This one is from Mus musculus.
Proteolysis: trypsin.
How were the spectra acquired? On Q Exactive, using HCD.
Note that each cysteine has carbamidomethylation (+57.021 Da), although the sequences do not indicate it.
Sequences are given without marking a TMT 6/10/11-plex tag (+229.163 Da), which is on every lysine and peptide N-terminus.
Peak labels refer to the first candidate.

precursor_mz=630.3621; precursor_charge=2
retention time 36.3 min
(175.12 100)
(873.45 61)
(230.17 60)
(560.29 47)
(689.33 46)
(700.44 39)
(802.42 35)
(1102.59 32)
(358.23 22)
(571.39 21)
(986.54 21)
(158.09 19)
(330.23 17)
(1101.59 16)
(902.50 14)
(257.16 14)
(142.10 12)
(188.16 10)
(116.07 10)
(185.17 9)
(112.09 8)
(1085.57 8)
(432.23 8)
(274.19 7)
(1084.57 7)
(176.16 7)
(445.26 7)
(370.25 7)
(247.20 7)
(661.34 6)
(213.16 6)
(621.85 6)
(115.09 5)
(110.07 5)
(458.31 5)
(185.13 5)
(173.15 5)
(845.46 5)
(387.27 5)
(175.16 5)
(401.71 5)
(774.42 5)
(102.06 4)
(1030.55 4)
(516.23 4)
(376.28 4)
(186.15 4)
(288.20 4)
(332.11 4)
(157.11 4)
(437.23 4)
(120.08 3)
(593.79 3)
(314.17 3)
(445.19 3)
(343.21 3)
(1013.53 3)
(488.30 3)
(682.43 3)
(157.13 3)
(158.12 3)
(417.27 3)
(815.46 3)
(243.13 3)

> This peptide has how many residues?
Number of residues: 9.

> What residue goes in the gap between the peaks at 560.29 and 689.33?
The step is 129.04; glutamate (E) has residue mass 129.04 and matches it.

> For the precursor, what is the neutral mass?
Mass (neutral) 1258.710 Da, computed as (m/z − 1.00728) × 2.

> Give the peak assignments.
- 102.06: imm. E
- 112.09: imm. R-NH3
- 157.11: y1-H2O
- 157.13: internal LA-CO
- 158.09: y1-NH3
- 175.12: y1
- 185.13: internal LA
- 185.17: internal LV-CO
- 213.16: internal LV
- 230.17: cleaved tag
- 243.13: internal EL
- 257.16: y2-NH3
- 274.19: y2
- 314.17: internal ELA
- 330.23: a1
- 332.11: internal SDE
- 358.23: b1
- 370.25: y3-NH3
- 387.27: y3
- 417.27: a2
- 445.19: internal SDEL
- 445.26: b2
- 458.31: y4
- 560.29: b3
- 571.39: y5
- 621.85: parent-NH3++
- 661.34: a4
- 682.43: y6-H2O
- 689.33: b4
- 700.44: y6
- 774.42: a5
- 802.42: b5
- 815.46: y7
- 845.46: a6
- 873.45: b6
- 902.50: y8
- 986.54: b7

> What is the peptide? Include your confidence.
QSDELALVR - 99%

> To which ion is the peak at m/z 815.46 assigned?
m/z 815.46 represents y7, namely the last 7 residues (DELALVR), charge 1+.

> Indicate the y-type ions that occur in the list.
y1, y2, y3, y4, y5, y6, y7 and y8.